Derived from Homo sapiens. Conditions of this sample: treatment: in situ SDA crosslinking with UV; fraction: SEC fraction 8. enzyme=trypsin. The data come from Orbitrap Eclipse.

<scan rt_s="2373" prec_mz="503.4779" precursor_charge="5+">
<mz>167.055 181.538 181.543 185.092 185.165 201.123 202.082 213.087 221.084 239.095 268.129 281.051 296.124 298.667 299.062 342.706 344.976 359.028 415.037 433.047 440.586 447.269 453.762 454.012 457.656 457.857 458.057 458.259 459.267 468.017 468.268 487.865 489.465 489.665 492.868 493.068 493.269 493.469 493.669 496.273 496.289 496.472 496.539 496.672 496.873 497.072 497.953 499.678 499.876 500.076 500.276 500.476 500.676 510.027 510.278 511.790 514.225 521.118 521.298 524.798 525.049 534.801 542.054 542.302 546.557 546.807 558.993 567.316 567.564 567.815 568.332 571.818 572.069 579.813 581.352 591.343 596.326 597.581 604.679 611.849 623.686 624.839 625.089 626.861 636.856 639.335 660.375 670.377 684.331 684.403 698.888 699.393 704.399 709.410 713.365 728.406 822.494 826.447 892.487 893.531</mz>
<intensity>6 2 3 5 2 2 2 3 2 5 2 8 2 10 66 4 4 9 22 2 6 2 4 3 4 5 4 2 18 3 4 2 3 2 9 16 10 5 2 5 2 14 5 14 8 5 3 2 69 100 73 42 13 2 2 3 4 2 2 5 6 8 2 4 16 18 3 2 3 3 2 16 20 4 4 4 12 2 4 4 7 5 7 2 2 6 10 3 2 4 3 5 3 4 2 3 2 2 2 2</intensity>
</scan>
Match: QTTSNLGHLNKPSIQ(deam)ALIHGLNR
Assignment confidence: almost certain
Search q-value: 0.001 | Source protein: 26S proteasome non-ATPase regulatory subunit 14 (PSMD14, O00487) | Residues: 176-198 | Taxon: Homo sapiens | Precursor neutral mass: 2512.353 Da
Fragment matches:
prec-17^5+	500.076
prec-17^5+ 13C	500.276
prec-18^5+	499.876
prec-17^5+ 13C2	500.476
y(4)	459.267
prec-17^5+ 13C3	500.676
y(5)	596.326
y(12)^2+	660.375
y(5)^2+	298.667
y(17)^3+	623.686
y(12)^3+	440.586
y(21)^5+ 13C	457.857
y(19)^3+	699.393
y(16)^3+	604.679
y(6)	709.410
y(21)^5+	457.656
b(5)-18	514.225
y(21)^5+ 13C2	458.057
y(11)^2+	611.849
y(15)^3+	558.993
y(20)^3+	728.406
y(9)^2+	511.790
b(2)-17	213.087
b(7)-18	684.331
y(8)^2+	447.269
y(7)	822.494
y(21)^5+ 13C3	458.259
y(14)^3+	521.298
y(10)^2+	568.332
y(8)	893.531